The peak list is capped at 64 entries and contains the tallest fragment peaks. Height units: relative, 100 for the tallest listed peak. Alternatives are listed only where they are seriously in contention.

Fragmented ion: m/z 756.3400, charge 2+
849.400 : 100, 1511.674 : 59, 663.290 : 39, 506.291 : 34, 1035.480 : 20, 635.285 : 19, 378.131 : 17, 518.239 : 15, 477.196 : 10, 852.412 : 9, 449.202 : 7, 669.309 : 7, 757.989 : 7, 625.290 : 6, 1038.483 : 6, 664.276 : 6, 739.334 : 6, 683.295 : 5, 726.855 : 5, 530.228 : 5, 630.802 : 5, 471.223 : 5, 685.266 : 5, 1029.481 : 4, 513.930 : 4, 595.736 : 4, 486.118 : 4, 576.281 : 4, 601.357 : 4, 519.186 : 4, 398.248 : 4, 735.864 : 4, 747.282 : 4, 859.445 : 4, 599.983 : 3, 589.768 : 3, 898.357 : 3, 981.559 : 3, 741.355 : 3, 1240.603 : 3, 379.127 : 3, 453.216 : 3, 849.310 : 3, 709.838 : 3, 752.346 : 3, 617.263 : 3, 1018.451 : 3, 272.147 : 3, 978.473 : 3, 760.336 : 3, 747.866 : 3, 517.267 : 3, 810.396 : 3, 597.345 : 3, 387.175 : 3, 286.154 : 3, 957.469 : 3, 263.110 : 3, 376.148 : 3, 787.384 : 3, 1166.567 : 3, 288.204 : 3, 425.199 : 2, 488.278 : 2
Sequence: FDDVWPMDPHPR 99%
PTMs: none; Theoretical neutral mass: 1510.6663 Da; Explained intensity: 61%; Cleavages seen: 6 of 11; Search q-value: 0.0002; From protein: HCLS1-associated protein X-1 (HAX1, O00165); Position in protein: 169-180; Protein's organism: Homo sapiens; Precursor neutral mass: 1510.665 Da
Matched peaks:
- internal VW, 286.154
- b3, 378.131
- y7++, 425.199
- a4, 449.202
- b4, 477.196
- y4, 506.291
- y8++, 518.239
- y10++, 625.290
- b5, 663.290
- y6, 752.346
- b6, 760.336
- y7, 849.400
- y8-NH3, 1018.451
- y8, 1035.480
- prec, 1511.674

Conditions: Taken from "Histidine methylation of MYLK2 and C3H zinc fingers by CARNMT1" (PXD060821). The study's record names Caenorhabditis elegans and Homo sapiens. Recorded for this sample: strain: Flp-In T-REx 293 (HEK293-derived). Digestion enzyme: trypsin. The mass spectrometer used for acquisition was timsTOF Pro.